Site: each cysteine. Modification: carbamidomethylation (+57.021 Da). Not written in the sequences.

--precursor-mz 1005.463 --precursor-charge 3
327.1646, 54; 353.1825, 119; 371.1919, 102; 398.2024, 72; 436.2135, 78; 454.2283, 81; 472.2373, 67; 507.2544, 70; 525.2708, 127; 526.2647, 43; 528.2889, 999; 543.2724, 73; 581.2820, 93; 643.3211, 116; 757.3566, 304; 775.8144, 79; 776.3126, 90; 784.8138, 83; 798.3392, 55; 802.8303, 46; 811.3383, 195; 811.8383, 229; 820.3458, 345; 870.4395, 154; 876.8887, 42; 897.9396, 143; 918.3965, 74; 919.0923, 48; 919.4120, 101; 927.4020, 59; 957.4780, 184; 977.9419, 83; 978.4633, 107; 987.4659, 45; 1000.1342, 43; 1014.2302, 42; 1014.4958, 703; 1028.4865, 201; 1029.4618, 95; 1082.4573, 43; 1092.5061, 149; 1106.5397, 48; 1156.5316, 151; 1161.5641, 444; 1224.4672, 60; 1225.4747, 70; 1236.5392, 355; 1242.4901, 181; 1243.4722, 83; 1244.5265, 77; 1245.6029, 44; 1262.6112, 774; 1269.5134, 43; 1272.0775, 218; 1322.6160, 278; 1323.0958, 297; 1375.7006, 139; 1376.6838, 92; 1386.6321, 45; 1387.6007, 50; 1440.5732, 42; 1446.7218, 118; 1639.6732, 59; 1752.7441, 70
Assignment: none found
Observed mass: 3013.367 Da

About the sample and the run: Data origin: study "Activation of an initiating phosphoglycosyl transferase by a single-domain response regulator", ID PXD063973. The sample was obtained from Myxococcus xanthus DK 1622. Conditions of this sample: strain: DK1622 background; material: cells. Proteolysis: trypsin. Mass spectrometer: Orbitrap Exploris 480. Fragmentation method: HCD.